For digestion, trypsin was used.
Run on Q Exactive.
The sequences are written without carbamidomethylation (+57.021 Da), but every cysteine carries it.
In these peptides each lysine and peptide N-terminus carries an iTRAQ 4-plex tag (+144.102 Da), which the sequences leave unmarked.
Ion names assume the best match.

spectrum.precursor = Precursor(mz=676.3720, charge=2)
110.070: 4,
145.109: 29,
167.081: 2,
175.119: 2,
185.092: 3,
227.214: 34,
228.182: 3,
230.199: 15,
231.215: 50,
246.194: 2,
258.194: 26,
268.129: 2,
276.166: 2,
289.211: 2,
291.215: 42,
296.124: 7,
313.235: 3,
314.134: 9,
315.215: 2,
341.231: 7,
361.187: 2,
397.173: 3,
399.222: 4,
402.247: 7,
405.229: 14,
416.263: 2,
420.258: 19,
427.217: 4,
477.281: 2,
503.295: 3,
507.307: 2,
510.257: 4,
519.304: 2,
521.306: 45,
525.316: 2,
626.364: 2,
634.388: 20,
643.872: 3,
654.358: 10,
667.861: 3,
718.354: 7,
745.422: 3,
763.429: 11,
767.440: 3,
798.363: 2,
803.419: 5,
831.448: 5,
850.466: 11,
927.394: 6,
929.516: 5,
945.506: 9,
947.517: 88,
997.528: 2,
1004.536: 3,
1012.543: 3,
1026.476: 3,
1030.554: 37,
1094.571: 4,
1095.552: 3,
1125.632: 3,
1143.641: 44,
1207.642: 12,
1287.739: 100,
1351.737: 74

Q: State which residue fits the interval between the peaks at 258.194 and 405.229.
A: The gap amounts to 147.035; the matching residue is methionine (M) with oxidation at residue mass 147.035.

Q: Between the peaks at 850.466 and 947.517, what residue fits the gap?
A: They sit 97.051 apart, and that matches proline (P) (residue mass 97.053).

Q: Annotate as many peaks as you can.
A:
291.215	y1 +K
420.258	y2 +E
521.306	y3 +T
634.388	y4 +I
763.429	y5 +E
850.466	y6 +S
947.517	y7 +P
258.194	b1 +L
405.229	b2 +M[Oxidation]
718.354	b5 +PSE
831.448	b6 +I
402.247	y2-H2O
503.295	y3-H2O
745.422	y5-H2O
1030.554	y8-CH4SO
341.231	b2-CH4SO
525.316	b4-CH4SO
654.358	b5-CH4SO
767.440	b6-CH4SO
997.528	b8-CH4SO
230.199	a1
667.861	parent-NH3(2+)
1351.737	parent
296.124	internal PSE-H2O
314.134	internal PSE
427.217	internal PSEI
145.109	whole tag

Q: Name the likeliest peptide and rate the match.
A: LM[Oxidation]PSEITEK (prob. 99%)